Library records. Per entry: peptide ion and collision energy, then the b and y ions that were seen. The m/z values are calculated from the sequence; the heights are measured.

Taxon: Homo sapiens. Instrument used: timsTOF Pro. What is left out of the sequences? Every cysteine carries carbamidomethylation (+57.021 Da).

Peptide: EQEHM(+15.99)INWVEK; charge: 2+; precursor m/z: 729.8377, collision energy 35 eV
276.155,"100" y2;
375.224,"82" y3;
387.151,"40" b3;
561.303,"82" y4;
671.245,"75" b5;
784.329,"51" b6;
788.430,"86" y6;
935.466,"75" y7;
1084.452,"59" b8;
1312.563,"32" b10

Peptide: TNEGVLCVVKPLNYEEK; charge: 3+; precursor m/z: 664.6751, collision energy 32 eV
568.261,"37" y4;
614.314,"56" b6;
682.304,"37" y5;
689.855,"68" y11++;
746.397,"43" y12++;
795.388,"25" y6;
795.932,"48" y13++;
824.442,"100" y14++;
873.413,"36" b8;
888.964,"80" y15++;
892.441,"47" y7;
1020.536,"27" y8;
1378.703,"41" y11

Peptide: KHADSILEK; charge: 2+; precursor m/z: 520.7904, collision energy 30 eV
276.155,"19" y2;
389.239,"18" y3;
539.257,"94" b5;
652.341,"100" b6;
765.425,"46" b7;
894.468,"34" b8;
912.479,"24" y8

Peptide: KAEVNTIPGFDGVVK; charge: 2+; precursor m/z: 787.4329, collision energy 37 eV
246.181,"44" y2;
402.271,"74" y4;
428.250,"69" b4;
517.298,"74" y5;
542.293,"54" b5;
643.341,"38" b6;
721.388,"35" y7;
756.425,"38" b7;
818.441,"100" y8;
910.499,"21" b9;
931.525,"48" y9;
1146.615,"40" y11;
1172.595,"14" b11;
1229.616,"35" b12;
1245.684,"35" y12;
1328.684,"26" b13;
1374.726,"46" y13

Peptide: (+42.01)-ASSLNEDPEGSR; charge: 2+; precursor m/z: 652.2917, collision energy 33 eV
288.119,"100" b3;
515.246,"73" b5;
545.268,"81" y5;
644.289,"58" b6;
660.295,"44" y6;
789.337,"29" y7;
903.380,"77" y8;
1016.464,"70" y9

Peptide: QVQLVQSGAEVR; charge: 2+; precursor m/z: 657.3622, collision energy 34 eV
274.187,"25" y2;
474.267,"28" y4;
531.289,"21" y5;
618.321,"55" y6;
746.379,"100" y7;
845.448,"30" y8;
958.532,"14" y9

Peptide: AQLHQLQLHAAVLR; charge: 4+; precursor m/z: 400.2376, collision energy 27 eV
288.203,"45" y2;
333.706,"72" y6++;
387.271,"39" y3;
458.309,"24" y4;
529.346,"100" y5;
666.405,"63" y6;
779.489,"22" y7;
819.447,"29" b7;
907.547,"27" y8;
1020.631,"31" y9;
1148.690,"61" y10

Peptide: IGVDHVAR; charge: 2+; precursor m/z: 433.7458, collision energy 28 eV
246.156,"42" y2;
345.224,"50" y3;
482.283,"71" y4;
522.267,"34" b5;
597.310,"47" y5;
696.379,"39" y6;
753.400,"100" y7

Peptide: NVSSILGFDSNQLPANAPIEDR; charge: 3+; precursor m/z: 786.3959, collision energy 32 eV
491.751,"100" y9++;
614.351,"36" b6;
629.325,"49" y5;
814.405,"66" y7;
872.418,"91" y16++;
885.442,"39" y8;
928.961,"56" y17++;
982.495,"71" y9;
1134.543,"28" b11;
1375.685,"26" b13

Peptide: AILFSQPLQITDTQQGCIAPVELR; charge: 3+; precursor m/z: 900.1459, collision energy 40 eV
288.203,"33" y2;
298.213,"35" b3;
342.706,"58" y6++;
417.246,"25" y3;
445.281,"63" b4;
532.313,"35" b5;
571.803,"50" y10++;
613.367,"100" y5;
660.372,"35" b6;
684.404,"67" y6;
757.424,"26" b7;
794.393,"44" y14++;
797.488,"67" y7;
850.935,"33" y15++;
870.508,"36" b8;
914.965,"28" y16++;
957.519,"51" y8;
971.507,"39" y17++;
998.567,"46" b9;
1014.540,"57" y9;
1020.033,"18" y18++;
1111.651,"19" b10;
1142.599,"55" y10;
1327.726,"12" b12;
1587.780,"39" y14

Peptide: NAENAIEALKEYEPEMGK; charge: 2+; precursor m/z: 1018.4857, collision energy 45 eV
335.175,"100" y3;
500.210,"88" b5;
561.270,"57" y5;
613.294,"54" b6;
690.313,"49" y6;
742.337,"86" b7;
813.374,"28" b8;
926.458,"25" b9;
982.419,"38" y8;
1223.598,"38" y10;
1346.659,"49" b12;
1423.677,"48" y12;
1475.701,"49" b13

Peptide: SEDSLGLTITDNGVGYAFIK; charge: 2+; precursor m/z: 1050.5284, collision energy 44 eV
478.302,"100" y4;
589.246,"51" b6;
641.366,"55" y5;
698.387,"88" y6;
702.330,"80" b7;
797.456,"24" y7;
803.378,"21" b8;
854.477,"60" y8;
916.462,"86" b9;
1083.547,"44" y10;
1402.670,"71" b14

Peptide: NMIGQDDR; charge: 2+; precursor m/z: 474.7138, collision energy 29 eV
246.091,"39" b2;
290.146,"73" y2;
405.173,"50" y3;
533.231,"36" y4;
544.255,"29" b5;
590.253,"100" y5;
703.337,"100" y6;
834.377,"20" y7